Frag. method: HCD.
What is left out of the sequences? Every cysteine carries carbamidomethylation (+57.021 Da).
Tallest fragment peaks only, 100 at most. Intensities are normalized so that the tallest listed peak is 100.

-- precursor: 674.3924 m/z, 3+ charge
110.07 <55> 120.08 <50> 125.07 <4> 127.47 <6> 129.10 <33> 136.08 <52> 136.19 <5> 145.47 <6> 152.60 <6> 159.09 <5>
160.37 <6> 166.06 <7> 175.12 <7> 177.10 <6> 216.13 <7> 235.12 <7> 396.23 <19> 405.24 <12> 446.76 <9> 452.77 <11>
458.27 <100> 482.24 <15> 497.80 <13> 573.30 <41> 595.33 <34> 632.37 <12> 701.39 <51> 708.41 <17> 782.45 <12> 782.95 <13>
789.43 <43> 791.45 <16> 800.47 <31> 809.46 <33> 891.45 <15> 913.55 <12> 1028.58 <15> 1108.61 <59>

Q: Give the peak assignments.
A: y1 +R at 175.12, y4 +PVS at 458.27, y5 +D at 573.30, y6 +K at 701.39, y7 +V at 800.47, y8 +I at 913.55, y9 +D at 1028.58, b5 at 482.24, b6 +I at 595.33, b7 +I at 708.41, b8 +T at 809.46, b8²⁺ at 405.24, b11 +LAD at 1108.61, b15²⁺ at 782.45, b8-H2O at 791.45, b8-H2O²⁺ at 396.23, b9-H2O²⁺ at 452.77, b15²⁺ 13C at 782.95

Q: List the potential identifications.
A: RGGPNIITLADIVKDPVSR 99%

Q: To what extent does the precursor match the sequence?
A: Calculated m/z 674.3883 implies an error of +6.2 ppm.